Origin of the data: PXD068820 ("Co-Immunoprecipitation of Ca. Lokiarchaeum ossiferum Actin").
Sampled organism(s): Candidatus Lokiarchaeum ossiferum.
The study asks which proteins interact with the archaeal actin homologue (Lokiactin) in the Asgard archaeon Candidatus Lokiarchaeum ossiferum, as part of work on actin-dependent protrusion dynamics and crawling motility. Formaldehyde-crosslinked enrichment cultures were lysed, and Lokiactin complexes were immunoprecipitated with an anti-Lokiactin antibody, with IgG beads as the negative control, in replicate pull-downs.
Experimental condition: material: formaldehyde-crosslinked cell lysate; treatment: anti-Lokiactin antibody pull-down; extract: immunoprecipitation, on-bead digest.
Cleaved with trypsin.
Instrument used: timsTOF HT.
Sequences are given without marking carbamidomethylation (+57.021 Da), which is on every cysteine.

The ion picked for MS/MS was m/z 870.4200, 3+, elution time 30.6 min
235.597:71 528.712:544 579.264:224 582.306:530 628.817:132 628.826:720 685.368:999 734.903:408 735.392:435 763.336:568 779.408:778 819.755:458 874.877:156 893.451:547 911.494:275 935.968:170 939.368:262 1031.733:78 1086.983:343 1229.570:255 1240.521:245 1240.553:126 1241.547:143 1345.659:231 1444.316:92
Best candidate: RKGGTAPTAASSGGGIVSDLSCQSCGK [0.60]
Assigned peaks:
235.597 71 none
528.712 544 none
579.264 224 y5
582.306 530 none
628.817 132 b15^2
628.826 720 none
685.368 999 b16^2
734.903 408 b17^2
735.392 435 none
763.336 568 none
779.408 778 none
819.755 458 none
874.877 156 none
893.451 547 none
911.494 275 b10
935.968 170 b21^2
939.368 262 none
1031.733 78 none
1086.983 343 none
1229.570 255 none
1240.521 245 y11
1240.553 126 none
1241.547 143 none
1345.659 231 none
1444.316 92 none